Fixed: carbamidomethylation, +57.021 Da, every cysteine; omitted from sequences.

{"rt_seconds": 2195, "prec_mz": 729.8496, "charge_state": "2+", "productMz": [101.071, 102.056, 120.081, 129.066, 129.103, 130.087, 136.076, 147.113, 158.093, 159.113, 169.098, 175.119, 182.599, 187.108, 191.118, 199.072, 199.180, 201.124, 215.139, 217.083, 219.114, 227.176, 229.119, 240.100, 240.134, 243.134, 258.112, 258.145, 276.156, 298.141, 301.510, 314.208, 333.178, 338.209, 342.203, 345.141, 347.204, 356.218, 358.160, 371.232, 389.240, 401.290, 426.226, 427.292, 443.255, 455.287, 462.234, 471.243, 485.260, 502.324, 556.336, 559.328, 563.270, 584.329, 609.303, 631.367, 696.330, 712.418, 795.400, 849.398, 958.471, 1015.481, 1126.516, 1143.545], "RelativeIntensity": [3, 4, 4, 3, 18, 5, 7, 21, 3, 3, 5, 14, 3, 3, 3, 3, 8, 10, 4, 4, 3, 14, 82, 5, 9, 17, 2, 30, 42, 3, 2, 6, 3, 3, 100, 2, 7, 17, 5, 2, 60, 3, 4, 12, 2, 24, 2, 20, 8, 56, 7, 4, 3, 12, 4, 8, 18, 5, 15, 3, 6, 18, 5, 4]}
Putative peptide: VSEQGYVSFDTAR, 99%
Calculated monoisotopic mass: 1457.6787 Da | Precursor mass error: +4.1 ppm | Intensity explained: 16% | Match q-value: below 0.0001 | Measured neutral mass: 1457.685 Da | Order not fixed by the main ion series: V1-S2, T11-A12
Interpreted peaks:
101.071 immonium Q
102.056 immonium E
120.081 immonium F
136.076 immonium Y
158.093 y1-NH3+
159.113 a2+
169.098 b2-H2O+
175.119 y1+
187.108 b2+
298.141 b3-H2O+
347.204 y3+
462.234 y4+
563.270 y10-H2O++
609.303 y5+
696.330 y6+
795.400 y7+
958.471 y8+
1015.481 y9+
1126.516 y10-NH3+
1143.545 y10+

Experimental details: Sample: Streptomyces peucetius subsp. caesius. Peptides were produced with trypsin as the protease. Setup: Q Exactive HF, HCD.